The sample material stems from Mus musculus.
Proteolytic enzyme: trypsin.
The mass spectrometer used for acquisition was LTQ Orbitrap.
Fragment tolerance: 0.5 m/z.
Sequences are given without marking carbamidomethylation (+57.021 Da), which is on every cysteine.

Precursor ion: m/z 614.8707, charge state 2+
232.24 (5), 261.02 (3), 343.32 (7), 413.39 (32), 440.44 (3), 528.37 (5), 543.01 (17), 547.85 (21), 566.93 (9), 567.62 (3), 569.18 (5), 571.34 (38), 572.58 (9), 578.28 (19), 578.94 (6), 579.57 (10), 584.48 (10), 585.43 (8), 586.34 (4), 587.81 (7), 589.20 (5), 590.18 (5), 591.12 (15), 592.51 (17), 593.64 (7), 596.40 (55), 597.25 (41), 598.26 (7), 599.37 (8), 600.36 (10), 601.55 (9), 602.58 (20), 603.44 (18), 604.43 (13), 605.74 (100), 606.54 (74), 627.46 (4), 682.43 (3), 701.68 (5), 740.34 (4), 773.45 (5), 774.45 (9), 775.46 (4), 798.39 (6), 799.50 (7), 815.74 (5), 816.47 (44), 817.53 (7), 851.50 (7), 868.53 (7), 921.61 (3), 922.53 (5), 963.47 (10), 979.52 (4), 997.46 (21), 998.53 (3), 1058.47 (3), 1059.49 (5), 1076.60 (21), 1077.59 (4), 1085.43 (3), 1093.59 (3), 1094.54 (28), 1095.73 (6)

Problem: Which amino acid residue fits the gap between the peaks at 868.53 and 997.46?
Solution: Gap: 128.93 | Match: glutamate (E) | Residue mass: 129.04

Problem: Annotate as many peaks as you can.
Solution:
  413.39 y3+ +FLK[+6.0201]
  528.37 y4+ +D
  627.46 y5+ +V
  740.34 y6+ +I
  868.53 y7+ +Q
  997.46 y8+ +E
  1094.54 y9+ +P
  547.85 y9++
  232.24 b2+ +K[+6.0201]P
  602.58 b5+ +EQI
  816.47 b7+ +VD
  963.47 b8+ +F
  1076.60 b9+ +L
  851.50 y7-NH3+
  979.52 y8-H2O+
  343.32 b3-H2O+
  584.48 b5-H2O+
  798.39 b7-H2O+
  799.50 b7-NH3+
  1058.47 b9-H2O+
  1059.49 b9-NH3+
  605.74 precursor-H2O++
  817.53 b7+ iso1
  998.53 y8+ iso1
  1095.73 y9+ iso1

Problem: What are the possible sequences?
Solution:
- K[+6.0201]PEQIVDFLK[+6.0201] (near certain)

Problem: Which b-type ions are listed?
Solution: b2, b5, b7, b8 and b9.

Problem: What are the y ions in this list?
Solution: y3, y4, y5, y6, y7, y8 and y9.